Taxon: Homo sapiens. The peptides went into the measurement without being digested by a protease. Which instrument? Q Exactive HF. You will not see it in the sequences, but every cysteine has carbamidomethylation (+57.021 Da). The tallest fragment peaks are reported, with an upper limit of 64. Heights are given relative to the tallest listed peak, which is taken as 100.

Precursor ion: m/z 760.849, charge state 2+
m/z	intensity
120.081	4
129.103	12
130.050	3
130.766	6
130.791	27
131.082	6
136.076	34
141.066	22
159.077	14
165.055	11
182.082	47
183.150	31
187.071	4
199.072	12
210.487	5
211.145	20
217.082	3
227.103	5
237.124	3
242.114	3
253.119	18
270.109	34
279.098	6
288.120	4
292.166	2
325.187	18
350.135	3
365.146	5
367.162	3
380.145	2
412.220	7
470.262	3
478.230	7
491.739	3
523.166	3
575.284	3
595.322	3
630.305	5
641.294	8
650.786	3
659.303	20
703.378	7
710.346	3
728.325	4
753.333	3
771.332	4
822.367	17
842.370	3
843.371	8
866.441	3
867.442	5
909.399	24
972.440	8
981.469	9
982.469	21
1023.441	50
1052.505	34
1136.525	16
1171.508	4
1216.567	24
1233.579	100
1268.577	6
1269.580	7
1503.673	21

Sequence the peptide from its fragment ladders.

The precursor at m/z 760.849, charge 2+, has a neutral mass of 1519.683 Da.

y-ion ladder, read starting at the C-terminus, from H2O plus a proton (19.018):
y1 182.082: +163.064 = Y
y2 253.119: +71.037 = A
y? 659.303: +406.184 = residues left unassigned
y? 822.367: +163.064 = Y
y? 909.399: +87.032 = S
y? 1023.441: +114.042 = N
y? 1136.525: +113.084 = L/I
y? 1233.579: +97.054 = P
End of the y ladder to MH+: 287.11 = a gap consistent with T + W

b ladder from the N-terminus, baseline proton = 1.007:
b2 159.077: +158.070 = a gap consistent with A + S, or G + T
b3 288.120: +129.043 = E
b? 1268.577: +980.457 = residues left unassigned
The last b ion falls 234.10 short of MH+ minus water, which corresponds to a gap consistent with A + Y, or F + S, or H + P

Together the steps give <gap 158.070>EPLNSY<gap 406.184>AY, with each open stretch written as its mass. L stands for leucine or isoleucine, which have the same mass.

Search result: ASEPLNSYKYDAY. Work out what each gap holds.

AS accounts for the 158.070 gap (calc. 158.069).
KYD accounts for the 406.184 gap (calc. 406.185).
Peptide mass: 1519.683 Da (calculated).

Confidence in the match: very strong
Fragment ions: a2 (131.082) | immonium Y (136.076) | b2-H2O (141.066) | b2 (159.077) | y1 (182.082) | int. PL-CO (183.150) | int. DA (187.071) | int. SE-H2O (199.072) | int. PL (211.145) | int. SE (217.082) | int. EP (227.103) | y2 (253.119) | b3-H2O (270.109) | int. YD (279.098) | b3 (288.120) | int. YK (292.166) | int. PLN (325.187) | y3-H2O (350.135) | int. NSY (365.146) | b4-H2O (367.162) | int. PLNS (412.220) | int. LNSY (478.230) | int. PLNSY (575.284) | y5-H2O (641.294) | y5 (659.303) | int. PLNSYK (703.378) | y6 (822.367) | y7 (909.399) | y8 (1023.441) | y9 (1136.525) | y10 (1233.579) | b11 (1268.577) | b11 isotope (1269.580)